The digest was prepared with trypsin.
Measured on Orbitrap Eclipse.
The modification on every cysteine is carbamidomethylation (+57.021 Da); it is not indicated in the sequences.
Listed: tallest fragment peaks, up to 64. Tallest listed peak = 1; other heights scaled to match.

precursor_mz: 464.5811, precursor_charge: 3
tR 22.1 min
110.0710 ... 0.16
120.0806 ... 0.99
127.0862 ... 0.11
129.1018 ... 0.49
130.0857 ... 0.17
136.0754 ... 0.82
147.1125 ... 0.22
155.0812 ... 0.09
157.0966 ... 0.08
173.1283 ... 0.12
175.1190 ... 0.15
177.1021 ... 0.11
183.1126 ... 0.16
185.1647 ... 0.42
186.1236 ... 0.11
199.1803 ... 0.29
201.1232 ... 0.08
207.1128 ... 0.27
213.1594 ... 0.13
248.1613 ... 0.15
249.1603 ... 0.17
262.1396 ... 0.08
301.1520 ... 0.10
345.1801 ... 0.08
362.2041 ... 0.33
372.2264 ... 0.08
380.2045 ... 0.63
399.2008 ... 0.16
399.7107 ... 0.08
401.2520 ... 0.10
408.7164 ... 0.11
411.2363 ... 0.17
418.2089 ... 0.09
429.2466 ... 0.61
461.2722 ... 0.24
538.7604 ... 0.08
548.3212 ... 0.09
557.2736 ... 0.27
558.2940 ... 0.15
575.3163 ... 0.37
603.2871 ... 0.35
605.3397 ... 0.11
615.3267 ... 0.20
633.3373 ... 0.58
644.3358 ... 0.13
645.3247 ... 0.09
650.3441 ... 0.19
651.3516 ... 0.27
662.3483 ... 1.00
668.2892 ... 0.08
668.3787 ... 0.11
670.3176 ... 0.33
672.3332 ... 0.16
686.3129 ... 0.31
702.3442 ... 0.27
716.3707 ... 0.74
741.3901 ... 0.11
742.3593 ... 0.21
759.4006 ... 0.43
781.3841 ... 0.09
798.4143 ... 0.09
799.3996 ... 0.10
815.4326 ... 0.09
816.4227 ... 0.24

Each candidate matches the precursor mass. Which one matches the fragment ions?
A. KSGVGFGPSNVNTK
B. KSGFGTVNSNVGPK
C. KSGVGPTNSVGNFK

A
b and y ions matched to peaks: 13 for A, 1 for B and 5 for C.

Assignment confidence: firm, 99%
Fragment assignments: 147.1125 = y1; 248.1613 = y2; 362.2041 = y3; 461.2722 = y4; 575.3163 = y5; 662.3483 = y6; 759.4006 = y7; 380.2045 = y7 2+; 816.4227 = y8; 408.7164 = y8 2+; 372.2264 = b4; 429.2466 = b5; 633.3373 = b7; 129.1018 = y1-H2O; 130.0857 = y1-NH3; 345.1801 = y3-NH3; 644.3358 = y6-H2O; 645.3247 = y6-NH3; 741.3901 = y7-H2O; 798.4143 = y8-H2O; 399.7107 = y8-H2O 2+; 411.2363 = b5-H2O; 615.3267 = b7-H2O; 401.2520 = a5; 605.3397 = a7; 127.0862 = internal-GP-CO; 155.0812 = internal-GP; 157.0966 = internal-GV; 301.1520 = internal-SNV; 120.0806 = immonium F